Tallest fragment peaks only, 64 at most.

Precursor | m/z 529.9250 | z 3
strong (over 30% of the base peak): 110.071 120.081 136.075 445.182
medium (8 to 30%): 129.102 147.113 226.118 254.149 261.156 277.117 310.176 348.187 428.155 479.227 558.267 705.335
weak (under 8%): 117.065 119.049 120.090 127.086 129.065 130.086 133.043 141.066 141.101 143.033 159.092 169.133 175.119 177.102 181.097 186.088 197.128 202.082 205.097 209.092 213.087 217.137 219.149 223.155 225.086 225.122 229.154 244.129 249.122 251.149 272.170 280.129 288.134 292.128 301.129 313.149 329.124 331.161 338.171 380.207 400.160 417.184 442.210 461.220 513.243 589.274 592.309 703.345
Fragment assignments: y1 +K (147.113), y2 +N (261.156), y3 +S (348.187), y4 +M (479.227), y5 +I (592.309), b3 +[Carbamidomethyl]-SYH (445.182), b4 +I (558.267), b5 +F (705.335), y1-H2O (129.102), y1-NH3 (130.086), y2-NH3 (244.129), y3-NH3 (331.161), y4-H2O (461.220), y6-NH3 (703.345), a1 (117.065), a2 (280.129), a3 (417.184), int(SN) (202.082), int(HI-CO) (223.155), int(HI) (251.149), int(YQ) (292.128), int(YH) (301.129), immonium H (110.071), immonium F (120.081), immonium Y (136.075)
ID: [Carbamidomethyl]-SYHIFYQIMSNK, probability 0.55; else SYH[Carbamidomethyl]IFYQIMSNK, probability 0.15

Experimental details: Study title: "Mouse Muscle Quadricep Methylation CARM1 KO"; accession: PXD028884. The sample was sourced from Mus musculus. Recorded for this sample: material: quadriceps muscle; genotype: CARM1 muscle knockout; extract: monomethyl arginine immunoaffinity enrichment. Digestion enzyme: trypsin. Measured on Q Exactive HF (HCD).